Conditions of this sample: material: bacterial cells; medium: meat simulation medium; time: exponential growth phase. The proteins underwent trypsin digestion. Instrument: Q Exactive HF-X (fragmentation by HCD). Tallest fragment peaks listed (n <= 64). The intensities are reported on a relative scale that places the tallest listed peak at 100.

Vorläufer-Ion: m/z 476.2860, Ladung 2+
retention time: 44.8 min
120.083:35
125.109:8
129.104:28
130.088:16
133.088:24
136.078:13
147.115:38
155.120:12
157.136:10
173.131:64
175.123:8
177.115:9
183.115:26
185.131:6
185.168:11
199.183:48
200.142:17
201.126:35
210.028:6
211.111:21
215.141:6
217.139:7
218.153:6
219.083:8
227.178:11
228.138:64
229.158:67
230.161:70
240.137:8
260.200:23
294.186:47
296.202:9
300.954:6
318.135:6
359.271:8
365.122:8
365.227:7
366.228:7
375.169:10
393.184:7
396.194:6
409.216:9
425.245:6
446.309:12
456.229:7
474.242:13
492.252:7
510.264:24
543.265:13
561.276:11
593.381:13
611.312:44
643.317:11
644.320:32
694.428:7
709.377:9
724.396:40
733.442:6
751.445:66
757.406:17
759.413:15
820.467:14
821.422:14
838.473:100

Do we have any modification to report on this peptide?
No.

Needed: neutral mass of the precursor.
Neutral mass: 950.557 Da; formula: (m/z − 1.00728) × 2.

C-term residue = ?
Lysine [K].

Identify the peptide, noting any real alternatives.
{"LSGTFSVIK": "very strong"}

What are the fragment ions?
120.083: imm(F), 129.104: y_1-H2O, 130.088: y_1-NH3, 147.115: y_1, 173.131: a_2, 183.115: b_2-H2O, 201.126: b_2, 215.141: y_4-NH3²⁺, 240.137: b_3-H2O, 260.200: y_2, 359.271: y_3, 393.184: internal SGTF, 694.428: y_6, 751.445: y_7, 820.467: y_8-H2O, 838.473: y_8

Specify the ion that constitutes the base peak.
m/z 838.473 corresponds to y_8, i.e. the last 8 residues (SGTFSVIK), charge 1+.

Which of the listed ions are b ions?
b2.

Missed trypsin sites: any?
It has none.

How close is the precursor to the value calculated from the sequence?
theoretical_mz=476.2791; error=+14.5 ppm.